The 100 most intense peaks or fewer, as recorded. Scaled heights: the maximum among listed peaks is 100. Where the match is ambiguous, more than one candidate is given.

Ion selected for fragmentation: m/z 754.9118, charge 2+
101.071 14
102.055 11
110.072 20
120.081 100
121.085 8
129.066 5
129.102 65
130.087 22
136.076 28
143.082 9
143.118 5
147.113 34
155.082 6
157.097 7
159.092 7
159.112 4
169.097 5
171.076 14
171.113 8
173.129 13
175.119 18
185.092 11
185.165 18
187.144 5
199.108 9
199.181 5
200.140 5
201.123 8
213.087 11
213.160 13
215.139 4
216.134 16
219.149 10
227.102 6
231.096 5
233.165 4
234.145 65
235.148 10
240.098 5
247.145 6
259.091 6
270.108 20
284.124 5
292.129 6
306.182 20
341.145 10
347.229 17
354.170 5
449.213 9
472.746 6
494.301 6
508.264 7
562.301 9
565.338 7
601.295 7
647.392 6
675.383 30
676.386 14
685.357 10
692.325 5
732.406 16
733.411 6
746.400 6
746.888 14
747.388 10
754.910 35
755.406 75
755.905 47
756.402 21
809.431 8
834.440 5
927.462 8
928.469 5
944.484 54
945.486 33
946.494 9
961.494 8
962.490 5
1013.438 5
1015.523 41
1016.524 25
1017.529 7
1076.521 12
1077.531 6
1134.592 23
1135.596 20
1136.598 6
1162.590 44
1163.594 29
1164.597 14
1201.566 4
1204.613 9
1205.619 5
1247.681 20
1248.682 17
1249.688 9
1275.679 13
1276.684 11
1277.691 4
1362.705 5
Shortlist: {"RYELIGPDAFISK": 0.99}
PTMs: none; Precursor error: +3.7 ppm; Share of listed intensity explained: 68%; Backbone bonds with an ion: 9 of 12; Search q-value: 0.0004; Order not fixed by the main ion series: R1-E3, P7-D8
Peak labels: 102.055 imm. E; 120.081 imm. F; 121.085 imm. F M+1; 129.102 y1-18; 130.087 y1-17; 136.076 imm. Y; 143.118 int(IG-28); 147.113 y1; 155.082 int(GP); 171.113 int(IG); 173.129 int(IS-28); 185.092 int(PD-28); 201.123 int(IS); 213.087 int(PD); 216.134 y2-18; 234.145 y2; 235.148 y2 M+1; 270.108 int(GPD); 284.124 int(PDA); 341.145 int(GPDA); 347.229 y3; 449.213 b3; 472.746 b8^2; 494.301 y4; 508.264 b9^2; 562.301 b4; 565.338 y5; 647.392 a5; 675.383 b5; 676.386 b5 M+1; 732.406 b6; 733.411 b6 M+1; 746.400 prec-17^2; 754.910 prec^2; 834.440 y8; 927.462 b8-17; 928.469 b8-17 M+1; 944.484 b8; 945.486 b8 M+1; 946.494 b8 M+2; 1015.523 b9; 1016.524 b9 M+1; 1017.529 b9 M+2; 1134.592 a10; 1135.596 a10 M+1; 1136.598 a10 M+2; 1162.590 b10; 1163.594 b10 M+1; 1164.597 b10 M+2; 1247.681 a11; 1248.682 a11 M+1; 1249.688 a11 M+2; 1275.679 b11; 1276.684 b11 M+1; 1277.691 b11 M+2; 1362.705 b12

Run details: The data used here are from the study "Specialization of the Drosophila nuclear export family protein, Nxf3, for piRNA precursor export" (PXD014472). Sample: Drosophila melanogaster. Conditions of this sample: strain: w1118; material: ovary; genotype: wild type (control); time: 3-5 days old; treatment: Nxf3 immunoprecipitation; extract: anti-Nxf3 immunoprecipitate, on-bead trypsin digest. The digesting enzyme was trypsin. Instrument: Q Exactive HF, HCD.